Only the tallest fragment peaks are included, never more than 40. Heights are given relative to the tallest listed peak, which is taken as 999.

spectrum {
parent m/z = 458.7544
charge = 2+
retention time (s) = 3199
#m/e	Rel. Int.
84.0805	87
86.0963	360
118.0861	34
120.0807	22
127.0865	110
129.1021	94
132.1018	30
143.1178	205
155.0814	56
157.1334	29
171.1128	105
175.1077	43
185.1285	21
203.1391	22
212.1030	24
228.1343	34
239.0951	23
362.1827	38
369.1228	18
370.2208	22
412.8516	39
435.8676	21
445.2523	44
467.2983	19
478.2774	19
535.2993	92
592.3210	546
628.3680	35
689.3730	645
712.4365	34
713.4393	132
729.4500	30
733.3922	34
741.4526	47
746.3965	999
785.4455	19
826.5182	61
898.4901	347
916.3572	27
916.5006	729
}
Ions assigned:
- immonium L/I, 86.10
- immonium F, 120.08
- internal GP-CO, 127.09
- a2, 143.12
- internal GP, 155.08
- b2, 171.11
- internal GPG, 212.10
- b3, 228.13
- y3-NH3, 362.18
- internal GGVR, 370.22
- y4, 478.28
- y5, 535.30
- y6, 592.32
- y7, 689.37
- y8, 746.40
- p, 916.50
Sequence: GLGPGGVRGF - almost certain
Modifications: none; Share of listed intensity explained: 76%; Bonds covered: 5 of 9; Organism: Homo sapiens; Order not shown by the fragments: G1-L2, V7-F10

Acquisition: Sample species: Homo sapiens. Recorded for this sample: run type: fraction series; strain: SK-N-MC expressing HLA-A*02:01; material: cells; health: Ewing sarcoma; treatment: untreated; extract: HLA class I peptides (bb7.2 immunoprecipitation); fraction: 9. The peptides were not produced by a protease digestion step. MS/MS acquired on Orbitrap Fusion.